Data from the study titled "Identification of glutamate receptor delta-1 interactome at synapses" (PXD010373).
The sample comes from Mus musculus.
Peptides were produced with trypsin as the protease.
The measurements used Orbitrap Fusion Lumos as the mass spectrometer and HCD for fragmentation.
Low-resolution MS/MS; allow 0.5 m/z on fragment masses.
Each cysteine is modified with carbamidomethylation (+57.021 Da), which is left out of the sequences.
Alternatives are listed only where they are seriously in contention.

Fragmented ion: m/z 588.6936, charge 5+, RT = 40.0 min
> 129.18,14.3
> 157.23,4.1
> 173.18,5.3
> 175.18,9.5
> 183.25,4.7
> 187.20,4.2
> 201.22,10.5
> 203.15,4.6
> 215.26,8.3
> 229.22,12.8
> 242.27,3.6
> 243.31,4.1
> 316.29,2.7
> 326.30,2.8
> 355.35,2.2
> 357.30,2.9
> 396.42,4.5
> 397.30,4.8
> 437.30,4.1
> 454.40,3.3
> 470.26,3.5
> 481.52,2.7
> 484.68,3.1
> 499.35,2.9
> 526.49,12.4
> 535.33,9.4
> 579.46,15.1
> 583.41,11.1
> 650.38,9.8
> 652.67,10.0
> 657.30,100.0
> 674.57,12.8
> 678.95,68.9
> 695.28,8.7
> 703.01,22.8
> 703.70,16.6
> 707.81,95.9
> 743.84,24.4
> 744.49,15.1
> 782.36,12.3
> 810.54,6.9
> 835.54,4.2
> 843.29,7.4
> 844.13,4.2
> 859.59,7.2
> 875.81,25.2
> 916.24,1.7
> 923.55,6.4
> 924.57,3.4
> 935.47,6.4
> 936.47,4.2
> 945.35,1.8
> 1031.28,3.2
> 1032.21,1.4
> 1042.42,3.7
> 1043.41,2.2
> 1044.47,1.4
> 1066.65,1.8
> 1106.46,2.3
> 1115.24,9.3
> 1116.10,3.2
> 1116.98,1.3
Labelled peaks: 157.23 is y1-H2O+; 175.18 is y1+; 201.22 is a2+; 229.22 is b2+; 316.29 is b3+; 437.30 is y3+; 470.26 is b5+; 583.41 is b6+; 650.38 is y10++; 652.67 is b13-H2O++ or y15-H2O+++; 695.28 is y5+; 782.36 is y6+; 859.59 is y13++; 875.81 is y22+++; 923.55 is y14++; 945.35 is y7+; 1031.28 is y16++; 1042.42 is y8+; 1043.41 is y8+ isotope; 1115.24 is y18++
Best match: IDSPGLKPASQQVYRKEPYSEEMMR (very high, 99%)
Modified residues: none; Molecular formula: C127H203N35O41S2; Error: -0.0 ppm; Explained intensity: 23%; Source protein: Zona occludens protein 1 (Tjp1, B9EHJ3); Protein positions: 910-934; Measured neutral mass: 2938.432 Da; Residues the ladder does not order: I1-D2, P4-G5, P8-A9, S10-Q11, V13-R15, K16-E17